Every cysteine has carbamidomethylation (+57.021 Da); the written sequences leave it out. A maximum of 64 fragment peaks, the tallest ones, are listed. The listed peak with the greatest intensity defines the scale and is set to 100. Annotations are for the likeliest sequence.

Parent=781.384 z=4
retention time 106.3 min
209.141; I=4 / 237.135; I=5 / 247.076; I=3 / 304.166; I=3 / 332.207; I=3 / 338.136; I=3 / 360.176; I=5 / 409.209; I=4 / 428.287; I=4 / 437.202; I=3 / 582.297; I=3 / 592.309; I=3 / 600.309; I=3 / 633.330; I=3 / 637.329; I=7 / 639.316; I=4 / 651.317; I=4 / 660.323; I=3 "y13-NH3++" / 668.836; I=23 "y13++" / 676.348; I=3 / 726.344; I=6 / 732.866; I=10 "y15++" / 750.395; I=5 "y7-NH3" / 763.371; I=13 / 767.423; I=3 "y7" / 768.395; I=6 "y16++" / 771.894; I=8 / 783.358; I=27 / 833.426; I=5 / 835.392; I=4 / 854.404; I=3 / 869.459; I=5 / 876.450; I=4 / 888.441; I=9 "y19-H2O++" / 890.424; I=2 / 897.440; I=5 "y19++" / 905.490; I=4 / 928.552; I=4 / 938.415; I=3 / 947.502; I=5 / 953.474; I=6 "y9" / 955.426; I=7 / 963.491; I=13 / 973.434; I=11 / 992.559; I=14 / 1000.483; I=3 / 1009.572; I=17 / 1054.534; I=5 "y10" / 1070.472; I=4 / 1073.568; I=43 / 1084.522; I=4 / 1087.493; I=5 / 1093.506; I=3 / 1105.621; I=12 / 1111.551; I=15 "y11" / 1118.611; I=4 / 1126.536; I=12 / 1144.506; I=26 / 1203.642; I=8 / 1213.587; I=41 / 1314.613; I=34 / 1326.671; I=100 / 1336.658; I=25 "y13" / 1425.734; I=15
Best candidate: SQNLLGDAAATSSLGSNAGAPQGTGEHAVDVAR
How sure: 90%
Chemical formula: C127H208N42O50; Monoisotopic mass: 3121.5024 Da; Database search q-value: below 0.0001; Protein's organism: Toxoplasma gondii; Observed mass: 3121.507 Da
Likely co-fragmented peptide: HVISYSLSPFEQR, charge 2, m/z 781.90; its peaks: b2 237.135, y5 676.348, y6 763.371, y8 963.491, y10 1213.587, y11 1326.671

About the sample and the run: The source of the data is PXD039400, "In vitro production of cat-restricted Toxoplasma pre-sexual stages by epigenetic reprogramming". Species in the dataset: Homo sapiens and Toxoplasma gondii RH. Recorded for this sample: strain: RH AP2XII-1 mAID / AP2XI-2 mAID; material: infected human foreskin fibroblast cells; genotype: AP2XII-1 and AP2XI-2 conditional double knockdown (auxin-inducible degron); treatment: indole-3-acetic acid (AP2 depletion); time: 48 h; medium: DMEM with 10% fetal bovine serum. Proteins were digested with trypsin. MS used: Q Exactive HF.